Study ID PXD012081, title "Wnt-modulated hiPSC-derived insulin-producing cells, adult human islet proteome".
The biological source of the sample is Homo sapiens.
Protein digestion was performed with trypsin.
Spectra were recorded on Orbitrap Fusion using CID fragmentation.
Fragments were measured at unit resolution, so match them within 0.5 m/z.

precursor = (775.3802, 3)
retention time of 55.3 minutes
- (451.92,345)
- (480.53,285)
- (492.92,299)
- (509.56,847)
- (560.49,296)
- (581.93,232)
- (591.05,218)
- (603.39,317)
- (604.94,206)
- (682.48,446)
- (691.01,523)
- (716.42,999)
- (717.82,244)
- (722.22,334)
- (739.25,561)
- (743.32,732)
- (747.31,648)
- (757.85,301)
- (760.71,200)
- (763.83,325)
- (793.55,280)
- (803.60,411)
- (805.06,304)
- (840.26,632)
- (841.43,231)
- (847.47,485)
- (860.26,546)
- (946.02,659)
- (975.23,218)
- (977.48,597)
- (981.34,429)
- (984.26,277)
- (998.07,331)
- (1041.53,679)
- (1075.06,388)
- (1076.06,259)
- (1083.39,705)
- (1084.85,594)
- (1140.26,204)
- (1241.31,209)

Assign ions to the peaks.
- b7 2+, 492.92
- b3, 603.39
- y5, 682.48
- b4, 716.42
- y6, 739.25
- b11 2+, 743.32
- b12 2+, 793.55
- y14 2+, 805.06
- y7, 840.26
- y7 isotope, 841.43
- y8, 977.48

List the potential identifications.
(+229.16)-NMQLPNGVTYHTGTYQDR
Posterior probability: 99%

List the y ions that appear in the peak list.
y5, y6, y7, y8 and y14.

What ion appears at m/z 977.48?
The peak at m/z 977.48 is y8: the last 8 residues (HTGTYQDR), charge 1+.